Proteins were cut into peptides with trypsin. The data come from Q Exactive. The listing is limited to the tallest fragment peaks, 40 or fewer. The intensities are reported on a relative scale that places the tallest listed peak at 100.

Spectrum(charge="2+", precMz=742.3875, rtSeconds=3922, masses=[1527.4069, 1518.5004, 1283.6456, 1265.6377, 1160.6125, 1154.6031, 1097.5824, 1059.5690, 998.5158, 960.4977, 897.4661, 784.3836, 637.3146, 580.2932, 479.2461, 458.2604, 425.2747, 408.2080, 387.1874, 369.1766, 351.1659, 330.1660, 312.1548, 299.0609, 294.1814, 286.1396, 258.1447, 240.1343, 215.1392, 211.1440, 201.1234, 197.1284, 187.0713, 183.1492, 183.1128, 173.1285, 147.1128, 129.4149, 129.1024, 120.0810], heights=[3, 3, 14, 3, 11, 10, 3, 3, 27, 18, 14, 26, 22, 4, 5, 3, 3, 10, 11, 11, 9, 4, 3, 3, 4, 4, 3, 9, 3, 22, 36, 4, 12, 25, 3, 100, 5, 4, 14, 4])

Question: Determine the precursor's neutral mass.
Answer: 1482.760 Da [(m/z − 1.00728) × 2].

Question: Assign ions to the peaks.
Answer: 147.1128 = y1 +K | 408.2080 = y4 +SSS | 479.2461 = y5 +A | 580.2932 = y6 +T | 637.3146 = y7 +G | 784.3836 = y8 +F | 897.4661 = y9 +L | 998.5158 = y10 +T | 1097.5824 = y11 +V | 1154.6031 = y12 +G | 1283.6456 = y13 +E | 201.1234 = b2 +TV | 330.1660 = b3 +E | 387.1874 = b4 +G | 129.1024 = y1-18 | 1265.6377 = y13-18 | 183.1128 = b2-18 | 312.1548 = b3-18 | 369.1766 = b4-18 | 173.1285 = a2 | 187.0713 = EG internal | 197.1284 = TL-18 internal | 215.1392 = TL internal | 240.1343 = GVT-18 internal | 258.1447 = GVT internal | 286.1396 = VEG internal | 120.0810 = immonium F

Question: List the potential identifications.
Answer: TVEGVTLFGTASSSK
Match confidence: 99%
Further peaks fit a co-eluting peptide: LPITVGVEAAGTVEK [z=2] - 211.1440 = b2 | 425.2747 = b4 | 960.4977 = y10 | 1059.5690 = y11 | 1160.6125 = y12